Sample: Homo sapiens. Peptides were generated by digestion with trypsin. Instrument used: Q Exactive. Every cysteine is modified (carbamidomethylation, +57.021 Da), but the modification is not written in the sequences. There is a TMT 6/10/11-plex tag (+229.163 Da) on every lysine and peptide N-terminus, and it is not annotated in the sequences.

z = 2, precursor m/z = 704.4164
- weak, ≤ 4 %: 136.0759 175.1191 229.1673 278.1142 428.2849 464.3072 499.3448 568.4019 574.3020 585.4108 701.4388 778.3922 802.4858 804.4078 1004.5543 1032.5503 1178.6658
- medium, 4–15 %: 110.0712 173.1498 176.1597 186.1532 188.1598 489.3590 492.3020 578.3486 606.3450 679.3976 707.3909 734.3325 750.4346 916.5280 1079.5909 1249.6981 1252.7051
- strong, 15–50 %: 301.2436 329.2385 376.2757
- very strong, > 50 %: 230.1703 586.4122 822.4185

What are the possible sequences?
VYNTDPLK
Probability: 0.99

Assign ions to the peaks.
586.4122: y3 | 230.1703: cleaved tag | 822.4185: b5 | 376.2757: y1 | 329.2385: b1 | 301.2436: a1 | 492.3020: b2 | 606.3450: b3 | 1079.5909: y7 | 707.3909: b4 | 916.5280: y6 | 489.3590: y2 | 679.3976: a4 | 578.3486: a3 | 701.4388: y4 | 464.3072: a2 | 136.0759: immonium Y | 804.4078: b5-H2O | 802.4858: y5 | 568.4019: y3-H2O | 278.1142: internal YN | 1032.5503: b7 | 1004.5543: a7

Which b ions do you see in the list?
b1, b2, b3, b4, b5 and b7.

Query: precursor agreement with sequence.
Theoretical m/z = 704.4160, thus error = +0.5 ppm.

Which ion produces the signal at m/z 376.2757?
The ion y1 accounts for m/z 376.2757: the last residue (K), charge 1+.